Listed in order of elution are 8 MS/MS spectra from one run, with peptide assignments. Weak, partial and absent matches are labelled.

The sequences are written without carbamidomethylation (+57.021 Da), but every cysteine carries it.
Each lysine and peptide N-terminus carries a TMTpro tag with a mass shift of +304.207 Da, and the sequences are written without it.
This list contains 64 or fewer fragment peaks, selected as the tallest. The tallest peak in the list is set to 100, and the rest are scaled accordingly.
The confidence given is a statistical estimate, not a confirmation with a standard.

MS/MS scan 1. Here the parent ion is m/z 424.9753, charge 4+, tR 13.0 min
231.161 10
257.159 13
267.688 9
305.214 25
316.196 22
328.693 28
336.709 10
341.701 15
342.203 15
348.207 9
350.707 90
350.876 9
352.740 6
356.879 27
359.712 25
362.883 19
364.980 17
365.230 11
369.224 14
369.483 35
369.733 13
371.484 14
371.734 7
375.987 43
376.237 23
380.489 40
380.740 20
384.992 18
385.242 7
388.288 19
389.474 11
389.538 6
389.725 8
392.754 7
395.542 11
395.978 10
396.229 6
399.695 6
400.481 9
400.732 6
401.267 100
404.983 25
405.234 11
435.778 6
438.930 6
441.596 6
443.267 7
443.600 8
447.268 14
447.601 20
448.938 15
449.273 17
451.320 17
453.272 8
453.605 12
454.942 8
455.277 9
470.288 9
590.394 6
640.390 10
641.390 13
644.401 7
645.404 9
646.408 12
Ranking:
1. RTS[Phospho]S[Phospho]PPRK [moderate, 75%]
2. RT[Phospho]SS[Phospho]PPRK [very low, 20%]
What each peak is (best match):
231.161 10 b1^2
257.159 13 unassigned
267.688 9 unassigned
305.214 25 cleaved tag
316.196 22 b3-H3PO4^2
328.693 28 unassigned
336.709 10 unassigned
341.701 15 unassigned
342.203 15 unassigned
348.207 9 unassigned
350.707 90 unassigned
350.876 9 unassigned
352.740 6 y3^2
356.879 27 unassigned
359.712 25 unassigned
362.883 19 unassigned
364.980 17 unassigned
365.230 11 unassigned
369.224 14 unassigned
369.483 35 unassigned
369.733 13 unassigned
371.484 14 unassigned
371.734 7 unassigned
375.987 43 unassigned
376.237 23 unassigned
380.489 40 unassigned
380.740 20 unassigned
384.992 18 unassigned
385.242 7 unassigned
388.288 19 unassigned
389.474 11 unassigned
389.538 6 unassigned
389.725 8 unassigned
392.754 7 y4-NH3^2
395.542 11 unassigned
395.978 10 unassigned
396.229 6 unassigned
399.695 6 b4-H3PO4^2
400.481 9 parent-H3PO4^4
400.732 6 parent-H3PO4^4 13C
401.267 100 y4^2
404.983 25 unassigned
405.234 11 unassigned
435.778 6 y5-H3PO4^2
438.930 6 unassigned
441.596 6 unassigned
443.267 7 unassigned
443.600 8 unassigned
447.268 14 unassigned
447.601 20 unassigned
448.938 15 unassigned
449.273 17 unassigned
451.320 17 y1
453.272 8 unassigned
453.605 12 unassigned
454.942 8 unassigned
455.277 9 unassigned
470.288 9 unassigned
590.394 6 y2-NH3
640.390 10 unassigned
641.390 13 unassigned
644.401 7 unassigned
645.404 9 unassigned
646.408 12 unassigned

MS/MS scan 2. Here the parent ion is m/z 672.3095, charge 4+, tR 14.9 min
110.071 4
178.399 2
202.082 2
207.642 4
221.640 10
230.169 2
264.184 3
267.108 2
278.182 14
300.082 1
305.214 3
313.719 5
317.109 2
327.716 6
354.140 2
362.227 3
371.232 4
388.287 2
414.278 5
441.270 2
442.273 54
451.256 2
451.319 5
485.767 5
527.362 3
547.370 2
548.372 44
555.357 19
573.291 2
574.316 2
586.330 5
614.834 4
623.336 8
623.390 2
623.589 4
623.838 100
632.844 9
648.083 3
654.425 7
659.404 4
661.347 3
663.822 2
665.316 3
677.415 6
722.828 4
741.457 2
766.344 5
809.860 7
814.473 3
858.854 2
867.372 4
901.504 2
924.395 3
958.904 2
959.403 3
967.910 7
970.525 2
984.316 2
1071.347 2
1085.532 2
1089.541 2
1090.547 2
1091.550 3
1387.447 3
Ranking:
1. HIVSNDSSDS[Phospho]DDESHEPK [very high, 98%]
Mods: phosphorylation on S10
Precursor error: +1.4 ppm
Order taken from the database: N5-D6, S7-D11, D12-E13
What each peak is:
110.071 4 immonium H
178.399 2 unassigned
202.082 2 int SN
207.642 4 unassigned
221.640 10 b1^2
230.169 2 unassigned
264.184 3 unassigned
267.108 2 int HE
278.182 14 b2^2
300.082 1 unassigned
305.214 3 cleaved tag
313.719 5 unassigned
317.109 2 int SND
327.716 6 b3^2
354.140 2 int ESH
362.227 3 b4-H2O^2
371.232 4 b4^2
388.287 2 unassigned
414.278 5 a1
441.270 2 unassigned
442.273 54 b1
451.256 2 y5^2
451.319 5 y1
485.767 5 b6^2
527.362 3 a2
547.370 2 unassigned
548.372 44 y2
555.357 19 b2
573.291 2 y7^2
574.316 2 unassigned
586.330 5 unassigned
614.834 4 unassigned
623.336 8 unassigned
623.390 2 unassigned
623.589 4 unassigned
623.838 100 unassigned
632.844 9 unassigned
648.083 3 unassigned
654.425 7 b3
659.404 4 y3-H2O
661.347 3 unassigned
663.822 2 unassigned
665.316 3 y9-H3PO4^2
677.415 6 y3
722.828 4 y10-H3PO4^2
741.457 2 b4
766.344 5 y11-H3PO4^2
809.860 7 y12-H3PO4^2
814.473 3 y4
858.854 2 y12^2
867.372 4 y13-H3PO4^2
901.504 2 y5
924.395 3 y14-H3PO4^2
958.904 2 unassigned
959.403 3 unassigned
967.910 7 y15-H3PO4^2
970.525 2 b6
984.316 2 unassigned
1071.347 2 unassigned
1085.532 2 unassigned
1089.541 2 unassigned
1090.547 2 unassigned
1091.550 3 unassigned
1387.447 3 unassigned

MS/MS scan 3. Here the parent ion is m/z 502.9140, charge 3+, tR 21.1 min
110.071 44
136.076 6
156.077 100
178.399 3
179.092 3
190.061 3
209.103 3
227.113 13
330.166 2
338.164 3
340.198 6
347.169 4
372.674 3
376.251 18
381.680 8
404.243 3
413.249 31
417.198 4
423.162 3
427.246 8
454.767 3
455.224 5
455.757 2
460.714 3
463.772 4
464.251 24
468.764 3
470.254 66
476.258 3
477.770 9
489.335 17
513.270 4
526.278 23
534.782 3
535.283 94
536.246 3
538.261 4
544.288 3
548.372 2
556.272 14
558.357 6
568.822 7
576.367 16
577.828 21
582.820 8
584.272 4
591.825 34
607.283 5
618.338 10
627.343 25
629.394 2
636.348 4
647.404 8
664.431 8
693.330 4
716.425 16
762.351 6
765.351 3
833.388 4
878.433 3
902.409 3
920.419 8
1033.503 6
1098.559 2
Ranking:
1. ALSAS[Phospho]HTDLAH [very high, 99%]
Mods: phosphorylation on S5
Precursor error: +0.1 ppm
Order taken from the database: none
What each peak is:
110.071 44 immonium H
136.076 6 unassigned
156.077 100 y1
178.399 3 unassigned
179.092 3 unassigned
190.061 3 unassigned
209.103 3 y2-H2O
227.113 13 y2
330.166 2 int TDL
338.164 3 y6-H2O^2
340.198 6 y3
347.169 4 y6^2
372.674 3 unassigned
376.251 18 b1
381.680 8 y7-H3PO4^2
404.243 3 unassigned
413.249 31 unassigned
417.198 4 y8-H3PO4^2
423.162 3 unassigned
427.246 8 b6-H3PO4^2
454.767 3 unassigned
455.224 5 y4
455.757 2 unassigned
460.714 3 y9-H3PO4^2
463.772 4 unassigned
464.251 24 unassigned
468.764 3 unassigned
470.254 66 parent-H3PO4^3
476.258 3 unassigned
477.770 9 b7-H3PO4^2
489.335 17 b2
513.270 4 unassigned
526.278 23 unassigned
534.782 3 unassigned
535.283 94 b8-H3PO4^2
536.246 3 unassigned
538.261 4 y5-H2O
544.288 3 unassigned
548.372 2 a3
556.272 14 y5
558.357 6 b3-H2O
568.822 7 unassigned
576.367 16 b3
577.828 21 unassigned
582.820 8 unassigned
584.272 4 b8^2
591.825 34 b9-H3PO4^2
607.283 5 unassigned
618.338 10 unassigned
627.343 25 b10-H3PO4^2
629.394 2 b4-H2O
636.348 4 unassigned
647.404 8 b4
664.431 8 unassigned
693.330 4 y6
716.425 16 b5-H3PO4
762.351 6 y7-H3PO4
765.351 3 unassigned
833.388 4 y8-H3PO4
878.433 3 unassigned
902.409 3 unassigned
920.419 8 y9-H3PO4
1033.503 6 y10-H3PO4
1098.559 2 unassigned

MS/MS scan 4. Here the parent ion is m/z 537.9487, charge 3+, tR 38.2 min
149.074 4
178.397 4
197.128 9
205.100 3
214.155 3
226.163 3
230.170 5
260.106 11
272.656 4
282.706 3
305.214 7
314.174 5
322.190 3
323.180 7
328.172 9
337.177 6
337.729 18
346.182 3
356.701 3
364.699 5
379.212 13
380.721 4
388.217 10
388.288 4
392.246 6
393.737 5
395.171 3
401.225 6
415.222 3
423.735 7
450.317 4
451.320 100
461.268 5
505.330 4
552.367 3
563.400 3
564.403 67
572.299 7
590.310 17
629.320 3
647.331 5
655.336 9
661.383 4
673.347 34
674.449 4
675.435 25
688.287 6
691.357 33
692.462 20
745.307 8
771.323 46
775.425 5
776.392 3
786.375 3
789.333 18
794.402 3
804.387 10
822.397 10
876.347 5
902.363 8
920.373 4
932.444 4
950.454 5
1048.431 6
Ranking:
1. SS[Phospho]ETMQLK [very high, 98%]
Mods: phosphorylation on S2
Precursor error: +0.4 ppm
Order taken from the database: S2-E3
What each peak is:
149.074 4 unassigned
178.397 4 unassigned
197.128 9 unassigned
205.100 3 unassigned
214.155 3 unassigned
226.163 3 y1^2
230.170 5 unassigned
260.106 11 int MQ
272.656 4 unassigned
282.706 3 y2^2
305.214 7 cleaved tag
314.174 5 unassigned
322.190 3 unassigned
323.180 7 unassigned
328.172 9 unassigned
337.177 6 unassigned
337.729 18 unassigned
346.182 3 unassigned
356.701 3 unassigned
364.699 5 unassigned
379.212 13 unassigned
380.721 4 unassigned
388.217 10 unassigned
388.288 4 unassigned
392.246 6 b1
393.737 5 unassigned
395.171 3 unassigned
401.225 6 unassigned
415.222 3 unassigned
423.735 7 unassigned
450.317 4 unassigned
451.320 100 y1
461.268 5 b2-H3PO4
505.330 4 unassigned
552.367 3 unassigned
563.400 3 unassigned
564.403 67 y2
572.299 7 unassigned
590.310 17 b3-H3PO4
629.320 3 unassigned
647.331 5 unassigned
655.336 9 unassigned
661.383 4 unassigned
673.347 34 unassigned
674.449 4 y3-H2O
675.435 25 y3-NH3
688.287 6 b3
691.357 33 b4-H3PO4
692.462 20 y3
745.307 8 unassigned
771.323 46 b4-H2O
775.425 5 unassigned
776.392 3 unassigned
786.375 3 unassigned
789.333 18 b4
794.402 3 unassigned
804.387 10 unassigned
822.397 10 b5-H3PO4
876.347 5 unassigned
902.363 8 b5-H2O
920.373 4 b5
932.444 4 unassigned
950.454 5 b6-H3PO4
1048.431 6 b6

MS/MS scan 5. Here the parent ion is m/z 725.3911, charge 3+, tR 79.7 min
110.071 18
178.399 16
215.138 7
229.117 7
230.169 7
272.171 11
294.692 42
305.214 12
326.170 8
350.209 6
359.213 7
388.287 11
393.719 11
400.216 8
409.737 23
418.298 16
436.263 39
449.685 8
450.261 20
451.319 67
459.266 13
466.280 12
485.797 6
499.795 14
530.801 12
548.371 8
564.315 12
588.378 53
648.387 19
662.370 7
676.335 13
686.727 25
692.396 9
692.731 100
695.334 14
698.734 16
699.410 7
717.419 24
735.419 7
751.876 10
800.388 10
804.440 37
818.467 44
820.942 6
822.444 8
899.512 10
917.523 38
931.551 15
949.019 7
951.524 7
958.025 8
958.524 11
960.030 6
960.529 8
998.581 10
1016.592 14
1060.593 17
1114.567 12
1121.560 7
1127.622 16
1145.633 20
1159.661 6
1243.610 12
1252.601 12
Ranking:
1. ITESS[Phospho]LVEITEHK [very high, 98%]
Mods: phosphorylation on S5
Precursor error: -0.6 ppm
Order taken from the database: T2-E3, S5-L6
What each peak is:
110.071 18 immonium H
178.399 16 unassigned
215.138 7 int IT
229.117 7 int VE
230.169 7 unassigned
272.171 11 unassigned
294.692 42 y2^2
305.214 12 cleaved tag
326.170 8 unassigned
350.209 6 y3-H2O^2
359.213 7 y3^2
388.287 11 unassigned
393.719 11 unassigned
400.216 8 unassigned
409.737 23 y4^2
418.298 16 b1
436.263 39 unassigned
449.685 8 unassigned
450.261 20 unassigned
451.319 67 y1
459.266 13 unassigned
466.280 12 y5^2
485.797 6 unassigned
499.795 14 unassigned
530.801 12 y6^2
548.371 8 unassigned
564.315 12 unassigned
588.378 53 y2
648.387 19 b3
662.370 7 unassigned
676.335 13 unassigned
686.727 25 unassigned
692.396 9 unassigned
692.731 100 parent-H3PO4^3
695.334 14 unassigned
698.734 16 unassigned
699.410 7 y3-H2O
717.419 24 y3
735.419 7 b4
751.876 10 unassigned
800.388 10 unassigned
804.440 37 b5-H3PO4
818.467 44 y4
820.942 6 unassigned
822.444 8 unassigned
899.512 10 unassigned
917.523 38 b6-H3PO4
931.551 15 y5
949.019 7 unassigned
951.524 7 unassigned
958.025 8 unassigned
958.524 11 unassigned
960.030 6 unassigned
960.529 8 unassigned
998.581 10 unassigned
1016.592 14 b7-H3PO4
1060.593 17 y6
1114.567 12 b7
1121.560 7 unassigned
1127.622 16 unassigned
1145.633 20 b8-H3PO4
1159.661 6 y7
1243.610 12 b8
1252.601 12 unassigned

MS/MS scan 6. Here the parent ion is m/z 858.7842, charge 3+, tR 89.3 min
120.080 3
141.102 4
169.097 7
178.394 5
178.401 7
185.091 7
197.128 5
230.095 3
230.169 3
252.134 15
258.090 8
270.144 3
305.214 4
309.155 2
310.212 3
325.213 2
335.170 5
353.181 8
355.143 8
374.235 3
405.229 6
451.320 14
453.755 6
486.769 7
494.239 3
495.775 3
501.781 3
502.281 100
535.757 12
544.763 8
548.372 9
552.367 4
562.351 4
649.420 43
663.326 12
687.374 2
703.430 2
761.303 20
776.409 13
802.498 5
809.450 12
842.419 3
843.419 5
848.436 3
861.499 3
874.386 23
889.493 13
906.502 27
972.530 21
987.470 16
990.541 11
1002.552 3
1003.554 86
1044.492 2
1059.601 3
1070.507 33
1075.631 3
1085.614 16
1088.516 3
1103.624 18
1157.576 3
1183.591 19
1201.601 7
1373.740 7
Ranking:
1. S[Phospho]SSDLITLPATTPPCPTK [low, 40%]
2. SSS[Phospho]DLITLPATTPPCPTK [very low, 30%]
3. SS[Phospho]SDLITLPATTPPCPTK [very low, 25%]
What each peak is (best match):
120.080 3 unassigned
141.102 4 int PA-CO
169.097 7 int PA
178.394 5 unassigned
178.401 7 unassigned
185.091 7 unassigned
197.128 5 unassigned
230.095 3 int PC-CO
230.169 3 unassigned
252.134 15 int PAT-H2O
258.090 8 int PC
270.144 3 int PAT
305.214 4 cleaved tag
309.155 2 unassigned
310.212 3 unassigned
325.213 2 y3^2
335.170 5 unassigned
353.181 8 unassigned
355.143 8 int PPC
374.235 3 unassigned
405.229 6 y4^2
451.320 14 y1
453.755 6 y5^2
486.769 7 unassigned
494.239 3 unassigned
495.775 3 unassigned
501.781 3 unassigned
502.281 100 y6^2
535.757 12 unassigned
544.763 8 unassigned
548.372 9 unassigned
552.367 4 y2
562.351 4 unassigned
649.420 43 y3
663.326 12 b4-H3PO4
687.374 2 y10^2
703.430 2 unassigned
761.303 20 b4
776.409 13 b5-H3PO4
802.498 5 unassigned
809.450 12 y4
842.419 3 unassigned
843.419 5 unassigned
848.436 3 unassigned
861.499 3 unassigned
874.386 23 b5
889.493 13 b6-H3PO4
906.502 27 y5
972.530 21 unassigned
987.470 16 b6
990.541 11 b7-H3PO4
1002.552 3 unassigned
1003.554 86 y6
1044.492 2 unassigned
1059.601 3 unassigned
1070.507 33 b7-H2O
1075.631 3 unassigned
1085.614 16 unassigned
1088.516 3 b7
1103.624 18 b8-H3PO4
1157.576 3 unassigned
1183.591 19 b8-H2O
1201.601 7 b8
1373.740 7 y10

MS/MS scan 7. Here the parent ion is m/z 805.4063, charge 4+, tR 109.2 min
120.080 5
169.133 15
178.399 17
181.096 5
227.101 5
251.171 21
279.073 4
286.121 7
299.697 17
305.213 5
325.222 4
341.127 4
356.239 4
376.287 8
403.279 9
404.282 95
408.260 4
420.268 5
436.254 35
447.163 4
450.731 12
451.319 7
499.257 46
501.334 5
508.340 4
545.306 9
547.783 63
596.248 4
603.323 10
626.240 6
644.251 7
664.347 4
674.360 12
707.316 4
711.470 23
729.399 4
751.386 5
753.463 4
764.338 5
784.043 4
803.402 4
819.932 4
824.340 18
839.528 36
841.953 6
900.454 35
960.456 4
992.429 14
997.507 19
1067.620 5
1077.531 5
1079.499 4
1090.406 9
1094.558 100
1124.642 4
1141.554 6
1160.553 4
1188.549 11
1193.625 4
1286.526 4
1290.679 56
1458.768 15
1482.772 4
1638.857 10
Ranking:
1. VPPLQPMGPTCPT[Phospho]PAPVPPPEAPSPFR [very high, 98%]
Mods: phosphorylation on T13
Precursor error: -2.1 ppm
Order taken from the database: P3-L4, P6-M7, P9-C11, P12-T13, P14-A15, P23-R27
What each peak is:
120.080 5 immonium F
169.133 15 unassigned
178.399 17 unassigned
181.096 5 unassigned
227.101 5 int PE
251.171 21 unassigned
279.073 4 int PT[Phospho]
286.121 7 int PMG
299.697 17 unassigned
305.213 5 cleaved tag
325.222 4 unassigned
341.127 4 unassigned
356.239 4 unassigned
376.287 8 a1
403.279 9 unassigned
404.282 95 b1
408.260 4 unassigned
420.268 5 unassigned
436.254 35 int PPLQ
447.163 4 int PT[Phospho]PA
450.731 12 y8^2
451.319 7 unassigned
499.257 46 y9^2
501.334 5 b2
508.340 4 unassigned
545.306 9 unassigned
547.783 63 y10^2
596.248 4 unassigned
603.323 10 y5
626.240 6 unassigned
644.251 7 int PMGPTC
664.347 4 int PPLQPM
674.360 12 y6
707.316 4 unassigned
711.470 23 b4
729.399 4 unassigned
751.386 5 unassigned
753.463 4 unassigned
764.338 5 unassigned
784.043 4 unassigned
803.402 4 y7
819.932 4 y16-H3PO4^2
824.340 18 unassigned
839.528 36 b5
841.953 6 unassigned
900.454 35 y8
960.456 4 unassigned
992.429 14 unassigned
997.507 19 y9
1067.620 5 b7
1077.531 5 y10-NH3
1079.499 4 unassigned
1090.406 9 unassigned
1094.558 100 y10
1124.642 4 b8
1141.554 6 y22-H3PO4^2
1160.553 4 unassigned
1188.549 11 unassigned
1193.625 4 y11
1286.526 4 unassigned
1290.679 56 y12
1458.768 15 y14
1482.772 4 b11
1638.857 10 y16-H3PO4

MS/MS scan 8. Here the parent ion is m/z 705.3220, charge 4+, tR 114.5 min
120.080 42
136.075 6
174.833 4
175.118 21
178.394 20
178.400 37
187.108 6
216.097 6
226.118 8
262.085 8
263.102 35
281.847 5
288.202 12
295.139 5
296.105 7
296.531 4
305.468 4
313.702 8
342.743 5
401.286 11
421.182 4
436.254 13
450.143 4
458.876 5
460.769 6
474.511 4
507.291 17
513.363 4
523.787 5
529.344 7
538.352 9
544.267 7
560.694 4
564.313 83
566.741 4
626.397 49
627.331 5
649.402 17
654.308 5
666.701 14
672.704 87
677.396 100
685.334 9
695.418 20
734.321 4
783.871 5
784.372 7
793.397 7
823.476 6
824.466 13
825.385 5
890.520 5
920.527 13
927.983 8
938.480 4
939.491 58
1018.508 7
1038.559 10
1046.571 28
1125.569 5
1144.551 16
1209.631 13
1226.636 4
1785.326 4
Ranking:
1. MAGIFDVNTCYGS[Phospho]PQS[Phospho]PQLIR [very high, 99%]
Mods: phosphorylation on S13 and phosphorylation on S16
Precursor error: -0.1 ppm
Order taken from the database: N8-S13, P14-Q15
What each peak is:
120.080 42 immonium F
136.075 6 immonium Y
174.833 4 unassigned
175.118 21 y1
178.394 20 unassigned
178.400 37 unassigned
187.108 6 unassigned
216.097 6 int NT
226.118 8 int PQ
262.085 8 int TC
263.102 35 int FD
281.847 5 unassigned
288.202 12 y2
295.139 5 unassigned
296.105 7 unassigned
296.531 4 unassigned
305.468 4 unassigned
313.702 8 y5^2
342.743 5 unassigned
401.286 11 y3
421.182 4 unassigned
436.254 13 b1
450.143 4 unassigned
458.876 5 unassigned
460.769 6 y8-H3PO4^2
474.511 4 unassigned
507.291 17 b2
513.363 4 unassigned
523.787 5 unassigned
529.344 7 y4
538.352 9 unassigned
544.267 7 y9-H3PO4^2
560.694 4 unassigned
564.313 83 b3
566.741 4 unassigned
626.397 49 y5
627.331 5 unassigned
649.402 17 a4
654.308 5 y11-H3PO4^2
666.701 14 unassigned
672.704 87 unassigned
677.396 100 b4
685.334 9 unassigned
695.418 20 y6-H3PO4
734.321 4 y12-H3PO4^2
783.871 5 unassigned
784.372 7 unassigned
793.397 7 y6
823.476 6 y7-H3PO4
824.466 13 b5
825.385 5 unassigned
890.520 5 unassigned
920.527 13 y8-H3PO4
927.983 8 unassigned
938.480 4 unassigned
939.491 58 b6
1018.508 7 y8
1038.559 10 b7
1046.571 28 unassigned
1125.569 5 unassigned
1144.551 16 y10-H3PO4
1209.631 13 unassigned
1226.636 4 unassigned
1785.326 4 unassigned

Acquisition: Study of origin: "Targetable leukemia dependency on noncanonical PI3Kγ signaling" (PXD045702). organism=Homo sapiens. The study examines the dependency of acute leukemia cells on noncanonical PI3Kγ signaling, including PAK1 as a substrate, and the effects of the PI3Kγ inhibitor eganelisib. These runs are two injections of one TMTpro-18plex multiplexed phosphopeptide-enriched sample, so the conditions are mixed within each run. Urea lysis, reduction/alkylation, LysC/trypsin digestion, TMTpro-18plex labelling, Fe-NTA phosphopeptide enrichment (mini-phos), StageTip desalting; nanoLC on Accucore C18 column, Orbitrap Fusion Lumos with FAIMSpro, high-resolution MS2. The sample: extract: phosphopeptide enrichment (Fe-NTA). Digestion of the proteins employed trypsin. Instrument = Orbitrap Fusion Lumos; fragmentation = HCD.